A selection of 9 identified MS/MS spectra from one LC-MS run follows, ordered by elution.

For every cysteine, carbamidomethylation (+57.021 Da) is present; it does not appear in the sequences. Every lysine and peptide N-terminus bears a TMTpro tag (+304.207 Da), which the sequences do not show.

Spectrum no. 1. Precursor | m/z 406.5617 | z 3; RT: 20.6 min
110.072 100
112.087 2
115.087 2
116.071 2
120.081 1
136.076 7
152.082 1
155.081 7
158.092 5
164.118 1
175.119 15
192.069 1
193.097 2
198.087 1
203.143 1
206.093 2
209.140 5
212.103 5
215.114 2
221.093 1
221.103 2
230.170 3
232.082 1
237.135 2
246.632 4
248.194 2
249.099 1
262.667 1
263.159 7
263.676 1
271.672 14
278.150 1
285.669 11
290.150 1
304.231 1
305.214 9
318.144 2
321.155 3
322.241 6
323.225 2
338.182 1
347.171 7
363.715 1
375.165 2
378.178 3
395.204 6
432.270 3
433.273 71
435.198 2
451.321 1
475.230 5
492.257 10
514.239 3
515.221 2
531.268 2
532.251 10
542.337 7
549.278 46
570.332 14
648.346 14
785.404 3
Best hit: QHVGPGYR
Est. probability: 99%
Ion assignments: {"110.072": "immonium H", "112.087": "immonium R-17", "136.076": "immonium Y", "155.081": "int. GP", "158.092": "y(1)-17", "175.119": "y(1)", "193.097": "int. GY-28", "209.140": "int. HV-28", "212.103": "int. GPG", "221.093": "int. GY", "237.135": "int. HV", "246.632": "y(4)^2", "285.669": "b(2)^2", "305.214": "whole tag", "318.144": "int. PGY", "321.155": "y(2)-17", "338.182": "y(2)", "363.715": "b(4)^2", "375.165": "int. GPGY", "378.178": "y(3)-17", "395.204": "y(3)", "433.273": "b(1)", "475.230": "y(4)-17", "492.257": "y(4)", "532.251": "y(5)-17", "542.337": "a(2)", "549.278": "y(5)", "570.332": "b(2)", "648.346": "y(6)", "785.404": "y(7)"}

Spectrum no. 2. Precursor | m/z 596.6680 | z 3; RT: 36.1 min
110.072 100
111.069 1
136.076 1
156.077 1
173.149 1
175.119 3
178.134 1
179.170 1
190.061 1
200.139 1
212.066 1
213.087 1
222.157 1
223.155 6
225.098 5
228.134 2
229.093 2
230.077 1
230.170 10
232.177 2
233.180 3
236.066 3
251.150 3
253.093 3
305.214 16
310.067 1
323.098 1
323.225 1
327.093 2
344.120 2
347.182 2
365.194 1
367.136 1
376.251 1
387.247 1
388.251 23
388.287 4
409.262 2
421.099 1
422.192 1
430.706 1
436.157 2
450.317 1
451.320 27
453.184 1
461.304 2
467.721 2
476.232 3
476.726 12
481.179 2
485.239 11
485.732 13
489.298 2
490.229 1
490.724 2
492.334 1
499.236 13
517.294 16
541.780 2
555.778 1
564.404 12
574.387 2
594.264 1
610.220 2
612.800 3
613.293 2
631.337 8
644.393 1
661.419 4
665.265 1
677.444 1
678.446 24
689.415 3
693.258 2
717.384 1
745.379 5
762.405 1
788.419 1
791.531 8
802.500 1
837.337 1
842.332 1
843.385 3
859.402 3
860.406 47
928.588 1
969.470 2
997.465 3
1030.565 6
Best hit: T[-18.0106]ENNDHINLK
Est. probability: 90%
Ion assignments: {"110.072": "immonium H", "200.139": "int. IN-28", "223.155": "int. HI-28", "225.098": "int. DH-28", "228.134": "int. IN", "229.093": "int. NN", "230.077": "int. ND", "251.150": "int. HI", "253.093": "int. DH", "305.214": "whole tag", "344.120": "int. NND", "365.194": "int. HIN", "367.136": "int. NDH", "388.251": "b(1)", "451.320": "y(1)", "481.179": "int. NNDH", "489.298": "a(2)", "490.229": "b(6)-18^2", "490.724": "b(6)-17^2", "499.236": "b(6)^2", "517.294": "b(2)", "555.778": "b(7)^2", "564.404": "y(2)", "612.800": "b(8)^2", "631.337": "b(3)", "661.419": "y(3)-17", "678.446": "y(3)", "717.384": "a(4)", "745.379": "b(4)", "791.531": "y(4)", "843.385": "b(5)-17", "860.406": "b(5)", "928.588": "y(5)", "969.470": "a(6)", "997.465": "b(6)"}

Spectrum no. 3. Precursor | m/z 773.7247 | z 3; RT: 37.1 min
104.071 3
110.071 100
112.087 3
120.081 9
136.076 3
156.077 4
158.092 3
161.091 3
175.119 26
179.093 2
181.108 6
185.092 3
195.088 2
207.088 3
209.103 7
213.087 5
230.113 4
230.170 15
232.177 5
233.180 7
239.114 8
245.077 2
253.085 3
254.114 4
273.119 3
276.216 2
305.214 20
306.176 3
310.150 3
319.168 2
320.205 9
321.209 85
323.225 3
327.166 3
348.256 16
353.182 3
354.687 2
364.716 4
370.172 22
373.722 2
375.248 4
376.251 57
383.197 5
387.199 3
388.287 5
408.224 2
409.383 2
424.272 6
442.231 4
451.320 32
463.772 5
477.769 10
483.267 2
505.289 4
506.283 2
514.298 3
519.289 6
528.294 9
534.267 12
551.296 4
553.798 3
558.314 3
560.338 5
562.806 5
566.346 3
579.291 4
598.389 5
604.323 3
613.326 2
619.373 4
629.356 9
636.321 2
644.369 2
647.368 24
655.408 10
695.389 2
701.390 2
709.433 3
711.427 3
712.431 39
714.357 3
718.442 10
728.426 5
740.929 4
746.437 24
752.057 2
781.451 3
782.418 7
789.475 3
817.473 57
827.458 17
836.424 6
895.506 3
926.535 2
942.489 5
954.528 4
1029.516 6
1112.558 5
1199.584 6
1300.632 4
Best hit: APSSVAHTSM[+15.9949]SDN[+0.9840]GGFK via the M+1 peak
Est. probability: 90%
Ion assignments: {"110.071": "immonium H", "120.081": "immonium F", "181.108": "int. AH-28", "185.092": "int. PS", "209.103": "int. AH", "239.114": "int. HT", "305.214": "whole tag", "310.150": "int. AHT", "348.256": "a(1)", "376.251": "b(1)", "442.231": "int. PSSVA", "451.320": "y(1)", "477.769": "b(7)^2", "519.289": "b(8)-18^2", "528.294": "b(8)^2", "560.338": "b(3)", "562.806": "b(9)-18^2", "579.291": "int. PSSVAH", "598.389": "y(2)", "619.373": "a(4)", "629.356": "b(4)-18", "636.321": "b(10)-18^2", "647.368": "b(4)", "655.408": "y(3)", "712.431": "y(4)", "718.442": "a(5)", "728.426": "b(5)-18", "746.437": "b(5)", "752.057": "prec-64^3", "789.475": "a(6)", "817.473": "b(6)", "827.458": "y(5)", "926.535": "a(7)", "942.489": "y(6)", "954.528": "b(7)", "1029.516": "y(7)", "1112.558": "y(8)-64", "1199.584": "y(9)-64", "1300.632": "y(10)-64"}

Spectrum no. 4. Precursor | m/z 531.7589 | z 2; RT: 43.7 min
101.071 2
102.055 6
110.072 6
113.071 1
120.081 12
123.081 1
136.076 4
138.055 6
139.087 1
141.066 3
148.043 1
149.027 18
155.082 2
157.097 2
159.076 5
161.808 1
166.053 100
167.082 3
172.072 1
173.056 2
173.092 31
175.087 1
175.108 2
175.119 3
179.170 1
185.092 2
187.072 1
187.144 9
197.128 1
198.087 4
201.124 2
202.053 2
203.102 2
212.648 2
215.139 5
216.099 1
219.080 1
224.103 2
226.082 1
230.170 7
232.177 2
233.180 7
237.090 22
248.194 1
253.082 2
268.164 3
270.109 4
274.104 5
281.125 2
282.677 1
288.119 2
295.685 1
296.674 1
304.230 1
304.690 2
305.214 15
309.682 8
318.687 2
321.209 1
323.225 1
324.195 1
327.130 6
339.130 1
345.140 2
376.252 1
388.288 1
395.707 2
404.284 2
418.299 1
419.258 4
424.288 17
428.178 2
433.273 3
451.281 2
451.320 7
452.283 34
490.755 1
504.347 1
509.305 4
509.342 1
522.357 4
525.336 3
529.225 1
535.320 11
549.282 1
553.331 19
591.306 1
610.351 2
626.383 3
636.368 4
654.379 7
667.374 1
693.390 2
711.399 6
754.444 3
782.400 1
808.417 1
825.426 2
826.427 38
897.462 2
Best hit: FTTGDAM[+15.9949]
Est. probability: 99%
Ion assignments: {"102.055": "y(1)-64", "120.081": "immonium F", "141.066": "int. TG-18", "148.043": "y(1)-18", "159.076": "int. TG", "166.053": "y(1)", "173.056": "int. GD", "173.092": "y(2)-64", "175.108": "int. TT-28", "185.092": "int. TT-18", "187.072": "int. DA", "203.102": "int. TT", "219.080": "y(2)-18", "237.090": "y(2)", "274.104": "int. TGD", "288.119": "y(3)-64", "305.214": "whole tag", "345.140": "y(4)-64", "424.288": "a(1)", "452.283": "b(1)", "525.336": "a(2)", "535.320": "b(2)-18", "553.331": "b(2)", "626.383": "a(3)", "636.368": "b(3)-18", "654.379": "b(3)", "693.390": "b(4)-18", "711.399": "b(4)", "808.417": "b(5)-18", "826.427": "b(5)", "897.462": "b(6)"}

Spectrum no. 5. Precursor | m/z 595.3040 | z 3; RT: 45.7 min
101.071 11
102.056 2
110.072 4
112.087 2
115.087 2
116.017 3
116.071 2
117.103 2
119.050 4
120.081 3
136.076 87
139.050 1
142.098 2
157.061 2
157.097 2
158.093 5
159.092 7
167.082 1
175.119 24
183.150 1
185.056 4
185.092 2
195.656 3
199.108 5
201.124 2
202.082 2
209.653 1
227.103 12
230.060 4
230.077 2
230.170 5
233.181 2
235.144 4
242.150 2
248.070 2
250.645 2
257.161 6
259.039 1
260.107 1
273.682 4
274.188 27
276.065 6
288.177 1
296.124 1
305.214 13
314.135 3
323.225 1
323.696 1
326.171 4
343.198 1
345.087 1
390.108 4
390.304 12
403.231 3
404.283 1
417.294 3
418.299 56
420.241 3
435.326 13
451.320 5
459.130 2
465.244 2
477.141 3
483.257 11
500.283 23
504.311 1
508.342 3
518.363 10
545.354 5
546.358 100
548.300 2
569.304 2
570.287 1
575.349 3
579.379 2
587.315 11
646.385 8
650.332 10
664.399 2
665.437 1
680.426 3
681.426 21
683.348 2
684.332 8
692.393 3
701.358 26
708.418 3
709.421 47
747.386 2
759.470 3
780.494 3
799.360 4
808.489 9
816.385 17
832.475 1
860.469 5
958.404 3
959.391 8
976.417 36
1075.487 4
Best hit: LQYVCDNSPEVR
Est. probability: 99%
Ion assignments: {"101.071": "immonium Q", "102.056": "immonium E", "112.087": "immonium R-17", "136.076": "immonium Y", "157.097": "int. SP-28", "158.093": "y(1)-17", "167.082": "int. SP-18", "175.119": "y(1)", "185.092": "int. SP", "199.108": "int. PE-28", "202.082": "int. NS", "227.103": "int. PE", "230.077": "int. DN", "248.070": "int. CD-28", "250.645": "y(4)^2", "257.161": "y(2)-17", "260.107": "int. VC", "274.188": "y(2)", "276.065": "int. CD", "296.124": "int. SPE-18", "305.214": "whole tag", "314.135": "int. SPE", "326.171": "int. PEV", "390.108": "int. CDN", "390.304": "a(1)", "403.231": "y(3)", "418.299": "b(1)", "477.141": "int. CDNS", "483.257": "y(4)-17", "500.283": "y(4)", "518.363": "a(2)", "546.358": "b(2)", "569.304": "y(5)-18", "570.287": "y(5)-17", "587.315": "y(5)", "681.426": "a(3)", "683.348": "y(6)-18", "684.332": "y(6)-17", "692.393": "b(3)-17", "701.358": "y(6)", "709.421": "b(3)", "780.494": "a(4)", "799.360": "y(7)-17", "808.489": "b(4)", "816.385": "y(7)", "958.404": "y(8)-18", "959.391": "y(8)-17", "976.417": "y(8)", "1075.487": "y(9)"}

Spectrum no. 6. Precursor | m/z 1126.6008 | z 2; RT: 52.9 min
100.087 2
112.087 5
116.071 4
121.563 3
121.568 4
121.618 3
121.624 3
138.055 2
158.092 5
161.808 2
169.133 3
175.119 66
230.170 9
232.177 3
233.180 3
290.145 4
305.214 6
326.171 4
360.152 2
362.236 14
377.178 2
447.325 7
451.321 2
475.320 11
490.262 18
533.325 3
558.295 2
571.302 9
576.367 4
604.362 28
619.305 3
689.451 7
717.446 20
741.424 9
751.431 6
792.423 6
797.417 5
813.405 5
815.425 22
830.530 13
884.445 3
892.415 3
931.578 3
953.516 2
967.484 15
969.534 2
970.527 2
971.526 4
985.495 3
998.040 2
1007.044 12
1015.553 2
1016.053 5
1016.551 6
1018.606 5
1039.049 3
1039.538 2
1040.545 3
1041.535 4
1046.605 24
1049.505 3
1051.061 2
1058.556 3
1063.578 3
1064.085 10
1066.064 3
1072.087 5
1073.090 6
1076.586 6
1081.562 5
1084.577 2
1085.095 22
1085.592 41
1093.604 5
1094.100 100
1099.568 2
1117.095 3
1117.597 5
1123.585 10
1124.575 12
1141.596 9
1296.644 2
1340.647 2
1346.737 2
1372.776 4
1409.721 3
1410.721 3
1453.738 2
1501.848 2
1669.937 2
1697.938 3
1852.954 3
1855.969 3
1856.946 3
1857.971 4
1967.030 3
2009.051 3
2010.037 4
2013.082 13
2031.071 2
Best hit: GIEILTDM[+15.9949]SRPVELSDR via the M+1 peak
Est. probability: 99%
Ion assignments: {"112.087": "immonium R-17", "158.092": "y(1)-17", "175.119": "y(1)", "290.145": "y(2)", "305.214": "whole tag", "326.171": "int. PVE", "360.152": "y(3)-17", "362.236": "b(1)", "377.178": "y(3)", "447.325": "a(2)", "475.320": "b(2)", "490.262": "y(4)", "576.367": "a(3)", "604.362": "b(3)", "619.305": "y(5)", "689.451": "a(4)", "717.446": "b(4)", "797.417": "y(7)-18", "815.425": "y(7)", "830.530": "b(5)", "931.578": "b(6)", "953.516": "y(8)-18", "971.526": "y(8)", "1018.606": "a(7)", "1039.049": "b(16)^2", "1040.545": "y(9)-18", "1041.535": "y(9)-17", "1046.605": "b(7)", "1058.556": "y(9)", "1094.100": "prec-64^2", "1117.095": "prec-18^2", "1117.597": "prec-18^2 isotope", "1141.596": "y(10)-64", "1372.776": "b(10)-64", "1697.938": "b(13)-64", "2013.082": "b(16)-64"}

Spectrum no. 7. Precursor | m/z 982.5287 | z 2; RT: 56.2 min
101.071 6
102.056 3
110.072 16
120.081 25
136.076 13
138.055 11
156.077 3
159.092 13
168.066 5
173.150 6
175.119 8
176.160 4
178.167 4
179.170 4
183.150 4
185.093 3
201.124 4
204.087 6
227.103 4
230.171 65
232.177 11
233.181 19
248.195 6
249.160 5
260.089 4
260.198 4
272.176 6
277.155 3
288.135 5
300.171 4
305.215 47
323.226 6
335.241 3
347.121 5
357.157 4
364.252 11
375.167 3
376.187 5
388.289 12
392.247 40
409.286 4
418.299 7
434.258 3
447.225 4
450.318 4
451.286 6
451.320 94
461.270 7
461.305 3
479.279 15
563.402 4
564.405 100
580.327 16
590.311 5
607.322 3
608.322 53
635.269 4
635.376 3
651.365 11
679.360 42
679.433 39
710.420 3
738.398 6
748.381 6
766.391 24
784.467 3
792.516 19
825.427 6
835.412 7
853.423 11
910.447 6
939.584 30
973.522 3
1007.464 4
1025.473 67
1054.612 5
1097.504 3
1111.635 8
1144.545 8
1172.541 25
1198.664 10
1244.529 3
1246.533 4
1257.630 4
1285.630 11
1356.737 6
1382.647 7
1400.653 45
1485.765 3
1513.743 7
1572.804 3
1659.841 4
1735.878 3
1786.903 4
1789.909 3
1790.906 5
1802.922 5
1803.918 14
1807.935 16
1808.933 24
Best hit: SSEASSGDFLDLK
Est. probability: 99%
Ion assignments: {"102.056": "immonium E", "120.081": "immonium F", "260.089": "int. SGD", "305.215": "whole tag", "347.121": "int. SSGD", "364.252": "a(1)", "376.187": "int. DFL", "392.247": "b(1)", "451.286": "a(2)", "451.320": "y(1)", "461.270": "b(2)-18", "479.279": "b(2)", "564.405": "y(2)", "580.327": "a(3)", "590.311": "b(3)-18", "608.322": "b(3)", "651.365": "a(4)", "679.360": "b(4)", "679.433": "y(3)", "738.398": "a(5)", "748.381": "b(5)-18", "766.391": "b(5)", "792.516": "y(4)", "825.427": "a(6)", "835.412": "b(6)-18", "853.423": "b(6)", "910.447": "b(7)", "939.584": "y(5)", "973.522": "prec-18^2", "1007.464": "b(8)-18", "1025.473": "b(8)", "1054.612": "y(6)", "1111.635": "y(7)", "1144.545": "a(9)", "1172.541": "b(9)", "1198.664": "y(8)", "1257.630": "a(10)", "1285.630": "b(10)", "1356.737": "y(10)", "1382.647": "b(11)-18", "1400.653": "b(11)", "1485.765": "y(11)", "1513.743": "b(12)", "1572.804": "y(12)"}

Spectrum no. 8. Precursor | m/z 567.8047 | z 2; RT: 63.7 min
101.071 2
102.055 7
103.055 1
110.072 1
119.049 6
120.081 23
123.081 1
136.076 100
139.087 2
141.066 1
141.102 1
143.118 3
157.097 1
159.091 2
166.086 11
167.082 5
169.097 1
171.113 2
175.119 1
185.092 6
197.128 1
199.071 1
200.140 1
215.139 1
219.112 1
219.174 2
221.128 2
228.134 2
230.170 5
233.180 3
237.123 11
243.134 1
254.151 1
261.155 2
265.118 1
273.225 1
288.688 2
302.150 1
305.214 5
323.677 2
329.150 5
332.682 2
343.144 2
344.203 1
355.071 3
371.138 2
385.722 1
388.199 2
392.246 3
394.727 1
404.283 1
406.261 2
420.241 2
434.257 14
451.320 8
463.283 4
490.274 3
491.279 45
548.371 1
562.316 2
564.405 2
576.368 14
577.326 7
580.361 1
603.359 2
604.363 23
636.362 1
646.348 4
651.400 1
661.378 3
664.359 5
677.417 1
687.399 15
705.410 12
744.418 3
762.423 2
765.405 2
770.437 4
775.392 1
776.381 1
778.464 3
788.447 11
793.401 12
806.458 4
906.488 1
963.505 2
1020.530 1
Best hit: EGITTYF
Est. probability: 98%
Ion assignments: {"102.055": "immonium E", "120.081": "immonium F", "136.076": "immonium Y", "143.118": "int. GI-28", "166.086": "y(1)", "171.113": "int. GI", "197.128": "int. IT-18", "215.139": "int. IT", "237.123": "int. TY-28", "265.118": "int. TY", "305.214": "whole tag", "329.150": "y(2)", "406.261": "a(1)", "434.257": "b(1)", "463.283": "a(2)", "491.279": "b(2)", "576.368": "a(3)", "604.363": "b(3)", "677.417": "a(4)", "687.399": "b(4)-18", "705.410": "b(4)", "778.464": "a(5)", "788.447": "b(5)-18", "806.458": "b(5)"}

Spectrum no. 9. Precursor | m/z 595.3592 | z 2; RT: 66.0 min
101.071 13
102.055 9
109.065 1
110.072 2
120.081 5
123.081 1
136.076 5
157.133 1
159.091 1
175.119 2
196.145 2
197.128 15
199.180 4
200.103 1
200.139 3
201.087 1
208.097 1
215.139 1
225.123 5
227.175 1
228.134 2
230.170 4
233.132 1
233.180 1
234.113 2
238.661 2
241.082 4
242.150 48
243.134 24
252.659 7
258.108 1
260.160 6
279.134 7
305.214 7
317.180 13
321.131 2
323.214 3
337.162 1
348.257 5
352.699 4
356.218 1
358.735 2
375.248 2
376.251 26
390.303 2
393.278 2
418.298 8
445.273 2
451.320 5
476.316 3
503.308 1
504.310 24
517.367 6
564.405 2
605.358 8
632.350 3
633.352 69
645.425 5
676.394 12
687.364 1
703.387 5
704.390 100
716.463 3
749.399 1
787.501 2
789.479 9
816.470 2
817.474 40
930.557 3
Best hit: AQEALLQL
Est. probability: 99%
Ion assignments: {"101.071": "immonium Q", "102.055": "immonium E", "199.180": "int. LL-28", "201.087": "int. EA", "227.175": "int. LL", "242.150": "y(2)-18", "243.134": "y(2)-17", "258.108": "int. QE", "260.160": "y(2)", "305.214": "whole tag", "348.257": "a(1)", "356.218": "y(3)-17", "376.251": "b(1)", "476.316": "a(2)", "504.310": "b(2)", "605.358": "a(3)", "633.352": "b(3)", "676.394": "a(4)", "687.364": "b(4)-17", "704.390": "b(4)", "789.479": "a(5)", "817.474": "b(5)", "930.557": "b(6)"}

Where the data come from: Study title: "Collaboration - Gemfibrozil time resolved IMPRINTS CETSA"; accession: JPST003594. In terms of species, the sample is from Homo sapiens. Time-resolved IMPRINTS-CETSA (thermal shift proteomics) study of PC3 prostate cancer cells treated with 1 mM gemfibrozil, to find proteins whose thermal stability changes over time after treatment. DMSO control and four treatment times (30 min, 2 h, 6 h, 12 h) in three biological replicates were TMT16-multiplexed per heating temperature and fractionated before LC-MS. PC3 cells treated with gemfibrozil or DMSO, heat-challenged at several temperatures, soluble proteins digested, TMT16 labelled and pooled per temperature, fractionated offline, analysed on a Q Exactive. Sample details: strain: PC3; fraction: 7. Cleaved with trypsin. Instrument used: Q Exactive. Fragmentation used: HCD.